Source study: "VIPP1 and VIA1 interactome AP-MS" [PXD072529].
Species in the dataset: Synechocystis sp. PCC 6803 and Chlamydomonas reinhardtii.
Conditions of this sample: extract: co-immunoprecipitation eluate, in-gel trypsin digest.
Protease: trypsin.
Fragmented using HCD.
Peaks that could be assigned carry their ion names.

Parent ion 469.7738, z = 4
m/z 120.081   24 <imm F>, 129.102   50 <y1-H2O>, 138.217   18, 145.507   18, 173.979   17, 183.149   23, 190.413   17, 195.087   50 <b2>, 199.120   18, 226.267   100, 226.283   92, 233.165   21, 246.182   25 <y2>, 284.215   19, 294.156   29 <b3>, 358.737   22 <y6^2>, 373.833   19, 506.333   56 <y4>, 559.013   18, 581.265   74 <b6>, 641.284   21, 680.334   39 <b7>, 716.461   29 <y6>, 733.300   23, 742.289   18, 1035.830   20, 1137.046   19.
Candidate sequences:
  GHVTADVPKPGTPIFIVK, probable
Modified residues: none
Error: +2.3 ppm
Explained intensity: 45%
Bonds covered: 7 of 17
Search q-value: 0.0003
Source protein: Elongation factor Tu, chloroplastic (CHLRE_17g737250v5, A8JCA8)
Position in protein: 872-889
Taxon: Chlamydomonas reinhardtii
Order not shown by the fragments: G1-H2, T4-D6, P8-T12, P13-I14, F15-I16, V17-K18